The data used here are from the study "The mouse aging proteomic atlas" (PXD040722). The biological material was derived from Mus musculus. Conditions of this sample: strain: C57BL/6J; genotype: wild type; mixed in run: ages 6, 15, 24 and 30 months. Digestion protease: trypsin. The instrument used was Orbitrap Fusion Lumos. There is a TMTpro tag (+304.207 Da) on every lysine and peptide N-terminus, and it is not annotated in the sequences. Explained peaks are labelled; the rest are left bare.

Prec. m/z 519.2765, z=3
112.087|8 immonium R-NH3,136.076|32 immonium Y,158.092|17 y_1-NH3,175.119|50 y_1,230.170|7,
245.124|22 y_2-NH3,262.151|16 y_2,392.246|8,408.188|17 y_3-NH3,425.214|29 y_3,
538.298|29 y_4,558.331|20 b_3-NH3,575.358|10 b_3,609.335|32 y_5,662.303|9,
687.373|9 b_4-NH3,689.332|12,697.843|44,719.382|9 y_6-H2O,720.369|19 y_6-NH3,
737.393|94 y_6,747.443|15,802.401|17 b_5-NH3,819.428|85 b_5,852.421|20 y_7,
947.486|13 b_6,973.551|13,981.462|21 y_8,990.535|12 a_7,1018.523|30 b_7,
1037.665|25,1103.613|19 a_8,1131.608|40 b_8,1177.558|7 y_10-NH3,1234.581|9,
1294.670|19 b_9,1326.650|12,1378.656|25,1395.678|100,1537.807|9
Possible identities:
- GGREDQALYSR (99%)
PTMs: only the fixed ones | Chemical formula: C59[13C]7H107N19[15N]2O22 | Theoretical neutral mass: 1554.8075 Da | Mass error: +0.1 ppm | Explained intensity: 71% | Bonds covered: 8 of 10 | Measured neutral mass: 1554.808 Da | Residues whose order the peaks leave open: G1-R3